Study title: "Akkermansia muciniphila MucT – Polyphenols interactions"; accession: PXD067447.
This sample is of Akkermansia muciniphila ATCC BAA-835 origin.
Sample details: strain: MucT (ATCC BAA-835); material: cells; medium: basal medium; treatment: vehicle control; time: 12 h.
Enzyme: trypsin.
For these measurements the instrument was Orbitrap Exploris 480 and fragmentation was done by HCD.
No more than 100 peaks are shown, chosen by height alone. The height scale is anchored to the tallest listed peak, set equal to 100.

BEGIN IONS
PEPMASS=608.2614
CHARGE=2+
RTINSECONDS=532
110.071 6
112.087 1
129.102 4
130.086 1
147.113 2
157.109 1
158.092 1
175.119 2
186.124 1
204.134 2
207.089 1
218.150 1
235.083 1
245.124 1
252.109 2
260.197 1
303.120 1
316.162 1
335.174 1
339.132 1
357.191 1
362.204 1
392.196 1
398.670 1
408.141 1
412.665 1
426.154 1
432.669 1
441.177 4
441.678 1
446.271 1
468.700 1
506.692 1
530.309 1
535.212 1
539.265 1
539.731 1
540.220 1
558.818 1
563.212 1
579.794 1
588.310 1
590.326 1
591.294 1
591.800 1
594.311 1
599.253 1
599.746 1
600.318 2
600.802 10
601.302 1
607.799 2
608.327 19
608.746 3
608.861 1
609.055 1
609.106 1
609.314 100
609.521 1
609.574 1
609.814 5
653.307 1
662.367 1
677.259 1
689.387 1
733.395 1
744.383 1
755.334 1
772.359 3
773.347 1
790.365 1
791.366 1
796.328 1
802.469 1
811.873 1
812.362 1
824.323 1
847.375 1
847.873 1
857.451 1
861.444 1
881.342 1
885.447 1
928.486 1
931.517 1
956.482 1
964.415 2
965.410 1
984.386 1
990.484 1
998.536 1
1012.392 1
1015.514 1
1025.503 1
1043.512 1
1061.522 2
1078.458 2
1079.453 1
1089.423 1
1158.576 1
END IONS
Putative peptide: HNC[+71.0371]HNFGMGK - probable
Error: +0.8 ppm | Share of listed intensity explained: 21% | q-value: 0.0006 | Protein match: Carboxyl transferase (Amuc_0201, B2UM96) | Protein positions: 60-69 | Protein's organism: Akkermansia muciniphila
Explained peaks: 147.113 (y1), 204.134 (y2), 335.174 (y3), 392.196 (y4), 539.265 (y5), 653.307 (y6), 790.365 (y7), 964.415 (y8), 1078.458 (y9), 539.731 (y9^2+), 252.109 (b2), 426.154 (b3), 563.212 (b4), 677.259 (b5), 339.132 (b5^2+), 824.323 (b6), 412.665 (b6^2+), 881.342 (b7), 441.177 (b7^2+), 1012.392 (b8), 506.692 (b8^2+), 535.212 (b9^2+), 129.102 (y1-H2O), 130.086 (y1-NH3), 186.124 (y2-H2O), 773.347 (y7-NH3), 235.083 (b2-NH3), 408.141 (b3-H2O), 432.669 (b7-NH3^2+), 796.328 (a6), 984.386 (a8), 599.253 (precursor-H2O^2+), 599.746 (precursor-NH3^2+), 110.071 (imm. H), 441.678 (b7^2+ M+1), 791.366 (y7 M+1), 965.410 (y8 M+1), 1079.453 (y9 M+1)